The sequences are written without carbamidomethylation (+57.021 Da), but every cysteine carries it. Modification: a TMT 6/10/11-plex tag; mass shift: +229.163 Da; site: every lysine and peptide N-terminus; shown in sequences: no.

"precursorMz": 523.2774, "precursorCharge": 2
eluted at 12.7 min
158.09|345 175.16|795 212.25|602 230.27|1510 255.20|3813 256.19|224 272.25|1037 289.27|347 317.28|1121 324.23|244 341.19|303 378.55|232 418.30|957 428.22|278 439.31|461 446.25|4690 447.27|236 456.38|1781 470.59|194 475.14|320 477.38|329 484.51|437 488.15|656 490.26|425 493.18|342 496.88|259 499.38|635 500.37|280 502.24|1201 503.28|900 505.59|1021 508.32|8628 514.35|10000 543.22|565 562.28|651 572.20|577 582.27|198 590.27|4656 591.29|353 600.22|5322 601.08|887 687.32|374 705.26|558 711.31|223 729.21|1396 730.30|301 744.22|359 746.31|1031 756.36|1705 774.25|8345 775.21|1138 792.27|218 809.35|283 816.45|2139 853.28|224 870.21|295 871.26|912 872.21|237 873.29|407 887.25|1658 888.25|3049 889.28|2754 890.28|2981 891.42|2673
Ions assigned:
175.16	y1
456.38	y4
543.22	y5
600.22	y6
729.21	y7
317.28	b1
446.25	b2
590.27	b4
687.32	b5
774.25	b6
871.26	b7
158.09	y1-NH3
341.19	y3-H2O
582.27	y6-H2O
711.31	y7-H2O
428.22	b2-H2O
572.20	b4-H2O
756.36	b6-H2O
853.28	b7-H2O
289.27	a1
418.30	a2
475.14	a3
562.28	a4
272.25	y2 or y5(2+)
514.35	p-H2O(2+)
447.27	b2+i
591.29	b4+i
601.08	y6+i
730.30	y7+i
775.21	b6+i
872.21	b7+i
Peptide: SEGSPSPR (confidence 99%)
Modifications: only the fixed ones | Chemical formula: C40[13C]4H73N12[15N]O16 | Share of listed intensity explained: 55% | Bonds covered: 7 of 7 | Stretches of unproven order: none

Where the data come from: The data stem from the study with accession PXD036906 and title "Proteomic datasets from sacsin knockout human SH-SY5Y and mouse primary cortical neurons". Species sampled: Mus musculus. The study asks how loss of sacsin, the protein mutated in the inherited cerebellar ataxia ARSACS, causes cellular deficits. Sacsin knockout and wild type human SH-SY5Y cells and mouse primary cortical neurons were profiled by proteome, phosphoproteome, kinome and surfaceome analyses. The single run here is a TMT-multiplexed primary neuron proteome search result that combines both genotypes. The protease here was trypsin. Frag. method: CID. Fragment masses are of low resolution, good to about 0.5 m/z.